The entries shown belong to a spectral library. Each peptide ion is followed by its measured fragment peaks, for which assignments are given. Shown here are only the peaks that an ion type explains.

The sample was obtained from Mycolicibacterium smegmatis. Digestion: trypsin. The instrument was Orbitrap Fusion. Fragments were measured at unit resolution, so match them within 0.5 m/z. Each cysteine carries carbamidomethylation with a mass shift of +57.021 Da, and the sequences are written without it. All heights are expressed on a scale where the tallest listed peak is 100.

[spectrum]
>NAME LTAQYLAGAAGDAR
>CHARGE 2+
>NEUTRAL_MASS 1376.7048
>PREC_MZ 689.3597
# Ion m/z | RelativeIntensity % | label
246.2 | 100 | y2
964.5 | 78 | y10
801.5 | 73 | y9
617.3 | 54 | y7
187.0 | 46 | a2
215.1 | 39 | b2
197.2 | 36 | b2-H2O
175.1 | 36 | y1
268.1 | 32 | b3-H2O
802.3 | 30 | y9+i
672.4 | 27 | b6-H2O
965.4 | 25 | y10+i
1092.5 | 24 | y11
136.1 | 21 | Imm-Y
418.2 | 20 | y4
489.2 | 19 | y5
1163.6 | 17 | y12
560.3 | 15 | y6 or b5-NH3
258.1 | 15 | a3
396.1 | 14 | b4-H2O
543.3 | 14 | y6-NH3
618.1 | 13 | y7+i
Estimated confidence: confident

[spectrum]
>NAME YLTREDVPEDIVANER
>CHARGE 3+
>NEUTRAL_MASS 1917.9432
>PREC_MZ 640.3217
# Ion m/z | RelativeIntensity % | label
778.4 | 100 | b6
588.3 | 74 | y5
489.3 | 70 | y4
877.4 | 66 | b7
816.4 | 45 | y7
1218.6 | 40 | b10
701.4 | 33 | y6
779.4 | 24 | b6+i
1219.5 | 21 | b10+i
136.0 | 18 | Imm-Y
945.5 | 18 | y8
175.1 | 17 | y1
817.5 | 17 | y7+i
249.2 | 16 | a2
418.2 | 16 | y3
589.3 | 15 | y5+i
490.2 | 10 | y4+i
946.6 | 10 | y8+i
521.9 | 10 | y9^2
1042.5 | 10 | y9
849.5 | 9 | a7
389.9 | 6 | b6^2
822.0 | 6 | y14^2
277.1 | 6 | b2
419.3 | 5 | y3+i
1043.6 | 5 | y9+i
702.4 | 5 | y6+i
601.0 | 5 | b10-H2O^2
771.4 | 4 | y13^2
158.0 | 4 | y1-NH3
Estimated confidence: confident

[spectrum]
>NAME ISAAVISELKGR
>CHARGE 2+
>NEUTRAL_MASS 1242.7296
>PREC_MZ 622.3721
# Ion m/z | RelativeIntensity % | label
175.1 | 100 | y1
802.5 | 71 | y7
183.2 | 60 | b2-H2O
689.5 | 49 | y6
901.6 | 39 | y8
565.9 | 33 | y11^2
214.2 | 31 | y2-H2O
201.1 | 29 | b2
232.3 | 29 | y2
254.2 | 26 | b3-H2O
442.3 | 24 | b5
173.1 | 23 | a2
158.1 | 23 | y1-NH3
771.4 | 23 | b8
972.6 | 22 | y9
803.6 | 22 | y7+i
473.3 | 22 | y4
1043.6 | 22 | y10
522.5 | 21 | y10^2
Estimated confidence: confident

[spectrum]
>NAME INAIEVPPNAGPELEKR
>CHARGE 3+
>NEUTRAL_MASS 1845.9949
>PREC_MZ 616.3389
# Ion m/z | RelativeIntensity % | label
604.6 | 100 | y11^2
228.1 | 16 | b2
299.2 | 15 | b3
1207.6 | 12 | y11
175.2 | 8 | y1
303.2 | 8 | y2
1110.6 | 7 | y10
555.9 | 7 | y10^2
771.4 | 6 | y6
899.6 | 5 | y8
828.5 | 5 | y7
157.1 | 5 | y1-H2O
1208.6 | 4 | y11+i
1013.5 | 4 | y9
507.4 | 4 | y9^2
829.4 | 3 | y7+i
211.1 | 3 | b2-NH3
Estimated confidence: confident